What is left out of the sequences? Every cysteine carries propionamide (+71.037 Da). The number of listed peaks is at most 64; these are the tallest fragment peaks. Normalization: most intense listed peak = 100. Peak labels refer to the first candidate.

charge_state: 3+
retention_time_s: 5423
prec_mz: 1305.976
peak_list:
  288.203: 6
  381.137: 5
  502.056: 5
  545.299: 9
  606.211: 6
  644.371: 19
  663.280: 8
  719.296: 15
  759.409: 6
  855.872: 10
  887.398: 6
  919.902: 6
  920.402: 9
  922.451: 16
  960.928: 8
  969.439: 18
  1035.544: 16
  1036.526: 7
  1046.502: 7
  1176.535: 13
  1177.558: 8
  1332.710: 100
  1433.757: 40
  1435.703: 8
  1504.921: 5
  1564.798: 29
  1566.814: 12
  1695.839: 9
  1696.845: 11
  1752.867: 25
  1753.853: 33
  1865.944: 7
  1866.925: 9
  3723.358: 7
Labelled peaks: 288.203 (y2), 545.299 (y4), 644.371 (y5), 759.409 (y6), 922.451 (y7), 1035.544 (y8), 1332.710 (y11), 1433.757 (y12), 1564.798 (y13), 1695.839 (y14), 1752.867 (y15), 1865.944 (y16), 606.211 (b5), 719.296 (b6), 1176.535 (b10), 855.872 (b15++), 919.902 (b16++), 969.439 (b17++), 960.928 (b17-NH3++), 920.402 (b16++ isotope), 1696.845 (y14 isotope)
Best hit: DLM(ox)DDLKSELSGNFEQVILGMMTPTVLYDVQELR, 0.99
Calculated monoisotopic mass: 3914.8992 Da | Intensity explained: 76% | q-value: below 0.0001 | Source protein: Annexin A4 (ANXA4, P13214) | Observed mass: 3914.906 Da

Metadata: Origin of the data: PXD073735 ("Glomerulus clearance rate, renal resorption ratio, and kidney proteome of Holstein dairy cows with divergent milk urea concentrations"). Source species: Bos taurus. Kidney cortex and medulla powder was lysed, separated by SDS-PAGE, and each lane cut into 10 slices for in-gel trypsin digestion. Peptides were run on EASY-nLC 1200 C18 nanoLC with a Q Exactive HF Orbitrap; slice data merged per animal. Experimental condition: strain: German Holstein; material: kidney cortex and medulla; medium: total mixed ration, 15% crude protein. The peptides come from proteins digested with trypsin. Measurements were performed with Q Exactive HF as the instrument.